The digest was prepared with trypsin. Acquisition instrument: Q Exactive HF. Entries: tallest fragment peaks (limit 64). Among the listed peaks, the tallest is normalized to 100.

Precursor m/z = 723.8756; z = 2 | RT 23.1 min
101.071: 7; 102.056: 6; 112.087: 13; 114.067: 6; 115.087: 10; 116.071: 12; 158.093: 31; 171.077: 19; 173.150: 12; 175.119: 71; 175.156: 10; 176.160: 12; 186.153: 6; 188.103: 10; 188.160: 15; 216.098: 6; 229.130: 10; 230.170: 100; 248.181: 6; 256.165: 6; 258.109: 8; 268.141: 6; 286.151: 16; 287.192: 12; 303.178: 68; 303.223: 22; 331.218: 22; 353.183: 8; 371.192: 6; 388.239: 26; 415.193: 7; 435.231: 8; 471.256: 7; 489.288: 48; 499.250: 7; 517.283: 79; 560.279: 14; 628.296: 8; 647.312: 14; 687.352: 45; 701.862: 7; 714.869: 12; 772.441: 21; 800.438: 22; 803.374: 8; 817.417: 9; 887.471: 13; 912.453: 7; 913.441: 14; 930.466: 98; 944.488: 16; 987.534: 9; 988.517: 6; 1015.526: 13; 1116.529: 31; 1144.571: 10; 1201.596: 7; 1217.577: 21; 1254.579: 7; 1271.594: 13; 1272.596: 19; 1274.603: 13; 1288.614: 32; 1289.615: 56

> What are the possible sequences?
[+229.1629]-TGEP[+15.9949]GLSGAEGAR - 90%

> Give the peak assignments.
102.056 is imm. E; 112.087 is imm. R-NH3; 158.093 is y1-NH3; 171.077 is internal P[+15.9949]G; 175.119 is y1; 216.098 is internal SGA; 229.130 is y2-NH3; 230.170 is cleaved tag; 258.109 is internal GAE; 286.151 is y3-NH3; 303.178 is y3; 303.223 is a1; 331.218 is b1; 371.192 is internal P[+15.9949]GLS; 388.239 is b2; 415.193 is y4-NH3; 489.288 is a3; 499.250 is internal P[+15.9949]GLSGA; 517.283 is b3; 560.279 is y6; 647.312 is y7; 687.352 is b5; 714.869 is precursor-H2O++; 772.441 is a6; 800.438 is b6; 817.417 is y9; 887.471 is b7; 912.453 is y10-H2O; 913.441 is y10-NH3; 930.466 is y10; 944.488 is b8; 987.534 is a9; 1015.526 is b9; 1116.529 is y12; 1144.571 is b10; 1201.596 is b11